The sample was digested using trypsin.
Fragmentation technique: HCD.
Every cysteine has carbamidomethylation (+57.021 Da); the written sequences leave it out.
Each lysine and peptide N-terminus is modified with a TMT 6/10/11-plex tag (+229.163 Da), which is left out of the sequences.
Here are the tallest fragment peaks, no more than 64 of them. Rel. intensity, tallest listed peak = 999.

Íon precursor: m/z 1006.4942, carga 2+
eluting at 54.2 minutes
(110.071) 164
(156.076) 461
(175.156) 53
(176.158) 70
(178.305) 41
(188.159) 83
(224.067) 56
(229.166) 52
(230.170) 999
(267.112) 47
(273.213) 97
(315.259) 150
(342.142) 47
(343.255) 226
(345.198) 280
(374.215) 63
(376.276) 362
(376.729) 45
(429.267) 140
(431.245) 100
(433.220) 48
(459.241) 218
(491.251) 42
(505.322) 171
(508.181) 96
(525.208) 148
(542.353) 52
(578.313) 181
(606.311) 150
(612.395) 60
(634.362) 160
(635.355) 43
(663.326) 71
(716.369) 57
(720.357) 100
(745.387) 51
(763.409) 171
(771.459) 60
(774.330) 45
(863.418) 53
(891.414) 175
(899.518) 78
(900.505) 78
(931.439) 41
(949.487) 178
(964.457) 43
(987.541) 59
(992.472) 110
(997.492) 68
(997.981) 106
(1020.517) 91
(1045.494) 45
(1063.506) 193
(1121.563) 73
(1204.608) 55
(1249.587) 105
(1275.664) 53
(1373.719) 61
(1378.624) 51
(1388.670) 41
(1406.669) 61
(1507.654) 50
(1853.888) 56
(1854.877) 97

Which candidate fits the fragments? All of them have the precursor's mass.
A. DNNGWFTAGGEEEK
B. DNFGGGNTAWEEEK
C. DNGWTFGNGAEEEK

Best fit: B

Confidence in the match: 99%
Peak identities:
mz,ion
230.170,intact tag
345.198,b1+
376.276,y1+
431.245,a2+
459.241,b2+
505.322,y2+
578.313,a3+
606.311,b3+
634.362,y3+
663.326,b4+
720.357,b5+
745.387,y4-H2O+
763.409,y4+
863.418,a7+
891.414,b7+
949.487,y5+
992.472,b8+
997.492,parent-H2O++
997.981,parent-NH3++
1020.517,y6+
1045.494,b9-H2O+
1063.506,b9+
1121.563,y7+
1249.587,b10+
1378.624,b11+
1388.670,y11-H2O+
1406.669,y11+
1507.654,b12+